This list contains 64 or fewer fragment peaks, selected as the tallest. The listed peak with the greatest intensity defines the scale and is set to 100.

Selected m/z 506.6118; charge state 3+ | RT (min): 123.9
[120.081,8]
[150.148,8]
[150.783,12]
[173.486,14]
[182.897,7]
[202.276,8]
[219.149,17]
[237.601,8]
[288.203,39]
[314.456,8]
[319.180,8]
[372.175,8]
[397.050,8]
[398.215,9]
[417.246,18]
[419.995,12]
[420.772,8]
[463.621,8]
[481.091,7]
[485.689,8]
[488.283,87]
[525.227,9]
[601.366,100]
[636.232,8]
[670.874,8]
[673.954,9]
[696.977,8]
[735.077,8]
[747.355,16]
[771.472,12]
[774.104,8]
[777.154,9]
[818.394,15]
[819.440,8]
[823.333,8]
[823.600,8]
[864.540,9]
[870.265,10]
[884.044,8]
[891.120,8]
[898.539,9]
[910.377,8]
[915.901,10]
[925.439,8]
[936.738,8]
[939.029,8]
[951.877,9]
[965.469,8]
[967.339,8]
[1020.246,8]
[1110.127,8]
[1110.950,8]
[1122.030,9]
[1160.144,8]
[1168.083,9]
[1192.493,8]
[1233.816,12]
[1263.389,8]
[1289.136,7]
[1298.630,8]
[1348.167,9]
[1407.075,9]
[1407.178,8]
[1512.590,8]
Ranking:
  FVEELEAVLAELR (99%)
Formula: C69H112N16O22
Calculated mass: 1516.8137 Da
Mass error: -0.1 ppm
Cleavages seen: 6 of 12
Measured neutral mass: 1516.814 Da
Order not fixed by the main ion series: F1-E6, L12-R13
Fragment annotation: imm(F) 120.081 | a2 219.149 | y2 288.203 | internal-EEL 372.175 | y3 417.246 | y4 488.283 | y5 601.366 | b6 747.355 | y7 771.472 | b7 818.394

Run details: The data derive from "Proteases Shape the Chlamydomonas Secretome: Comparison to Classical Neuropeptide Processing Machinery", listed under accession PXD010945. organism=Chlamydomonas reinhardtii. Sample details: material: soluble secretome of mating gametes; extract: SDS-PAGE gel slice, tryptic digest. The protease here was trypsin. Measured on Orbitrap Fusion.